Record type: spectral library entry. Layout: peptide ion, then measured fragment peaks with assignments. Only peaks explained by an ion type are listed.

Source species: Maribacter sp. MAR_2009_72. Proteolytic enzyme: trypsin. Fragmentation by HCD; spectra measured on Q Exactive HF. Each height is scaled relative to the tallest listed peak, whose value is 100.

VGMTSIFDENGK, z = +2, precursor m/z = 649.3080
104.053 72 Imm-M
120.081 24 Imm-F
129.102 100 a2
130.087 11 y1-17
147.113 25 y1
157.097 14 b2
173.128 6 internal-SI-28
186.124 7 y2-18
189.069 5 internal-GM
201.123 9 internal-SI
204.134 18 y2
205.100 6 internal-MT-28
233.096 11 internal-MT
288.138 7 b3
290.117 9 internal-GMT
318.177 13 y3
371.176 6 b4-18
429.210 9 y4-18
447.218 13 y4
562.246 21 y5
709.312 46 y6
822.400 24 y7
909.428 36 y8
1010.473 28 y9
1198.533 11 y11
Reliability: near certain, 99%

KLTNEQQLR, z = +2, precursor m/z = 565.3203
84.081 100 Imm-K-17
86.097 10 Imm-L/I
101.107 8 a1
129.113 9 Imm-R
175.118 20 y1
224.175 14 b2-18
225.160 6 b2-17
242.187 17 b2
544.320 18 y4
556.311 36 p-18^2
673.361 8 y5
787.403 24 y6
871.426 7 y7-17
888.452 96 y7
1001.539 40 y8
Reliability: near certain, 99%

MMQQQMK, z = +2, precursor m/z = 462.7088
84.045 7 Imm-Q-17
84.081 9 Imm-K-17
101.071 17 Imm-Q
104.053 100 Imm-M
129.102 9 y1-18
130.086 7 y1-17
147.113 17 y1
235.093 49 a2
257.124 8 internal-QQ
263.088 6 b2
278.152 7 y2
389.187 6 y3-17
397.188 4 y6^2
406.210 9 y3
516.262 8 y4-18
517.240 7 y4-17
534.269 10 y4
645.304 23 y5-17
662.332 21 y5
793.362 12 y6
Reliability: near certain, 99%

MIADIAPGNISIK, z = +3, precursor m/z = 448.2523
104.053 15 Imm-M
129.102 24 y1-18
130.086 18 y1-17
147.113 30 y1
217.137 54 a2
245.132 43 b2
260.197 6 y2
269.125 35 internal-PGN
300.155 46 internal-IAD
316.168 13 b3
347.230 21 y3
364.718 63 y7^2
371.193 9 internal-ADIA
382.210 16 internal-PGNI
413.183 5 b4-18
413.243 6 internal-IADI
431.196 83 b4
469.240 10 internal-PGNIS
516.283 17 a5
544.281 13 b5
574.360 9 y5
631.378 50 y6
728.429 100 y7
Reliability: near certain, 99%